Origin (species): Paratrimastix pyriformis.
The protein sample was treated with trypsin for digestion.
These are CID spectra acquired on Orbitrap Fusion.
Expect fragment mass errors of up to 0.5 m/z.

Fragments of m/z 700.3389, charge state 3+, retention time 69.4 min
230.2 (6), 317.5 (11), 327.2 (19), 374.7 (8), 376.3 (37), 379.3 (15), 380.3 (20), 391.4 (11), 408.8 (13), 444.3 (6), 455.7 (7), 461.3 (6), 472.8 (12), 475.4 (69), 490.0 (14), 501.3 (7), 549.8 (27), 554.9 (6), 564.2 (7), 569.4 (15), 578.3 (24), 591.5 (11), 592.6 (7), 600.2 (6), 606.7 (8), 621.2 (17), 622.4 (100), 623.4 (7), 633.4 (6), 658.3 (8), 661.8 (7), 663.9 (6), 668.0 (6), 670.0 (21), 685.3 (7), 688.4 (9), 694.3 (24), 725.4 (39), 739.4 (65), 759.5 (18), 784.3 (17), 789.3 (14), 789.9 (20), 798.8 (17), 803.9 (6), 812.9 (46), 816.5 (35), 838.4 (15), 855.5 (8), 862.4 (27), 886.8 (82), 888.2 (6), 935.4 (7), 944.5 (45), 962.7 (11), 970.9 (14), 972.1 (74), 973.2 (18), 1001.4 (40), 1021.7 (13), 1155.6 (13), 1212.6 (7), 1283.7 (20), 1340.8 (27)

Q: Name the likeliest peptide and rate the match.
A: [+229.1629]-C[+57.0215]AC[+57.0215]YC[+57.0215]GPGGAGHFVK[+229.1629]
Assignment confidence: 0.99

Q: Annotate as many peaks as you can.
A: 376.3 y1 +K[+229.1629]; 475.4 y2 +V; 622.4 y3 +F; 759.5 y4 +H; 380.3 y4++; 816.5 y5 +G; 408.8 y5++; 944.5 y7 +GA; 1155.6 y10 +GPG; 658.3 y11++ +C[+57.0215]; 855.5 y14++ +AC[+57.0215]Y; 461.3 b2 +[+229.1629]-C[+57.0215]A; 621.2 b3 +C[+57.0215]; 784.3 b4 +Y; 1001.4 b6 +C[+57.0215]G; 1212.6 b9 +PGG; 606.7 b9++; 739.4 b12++ +AGH; 812.9 b13++ +F; 862.4 b14++ +V; 633.4 b10-H2O++; 661.8 b11-H2O++; 803.9 b13-H2O++; 472.8 y7++ or b5++; 549.8 b7++ or y9++; 569.4 b8-H2O++ or y10-H2O++; 578.3 y10++ or b8++; 694.3 precursor-H2O+++; 623.4 y3 isotope

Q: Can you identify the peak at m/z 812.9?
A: The peak at m/z 812.9 belongs to b13++, i.e. the first 13 residues (CACYCGPGGAGHF), charge 2+.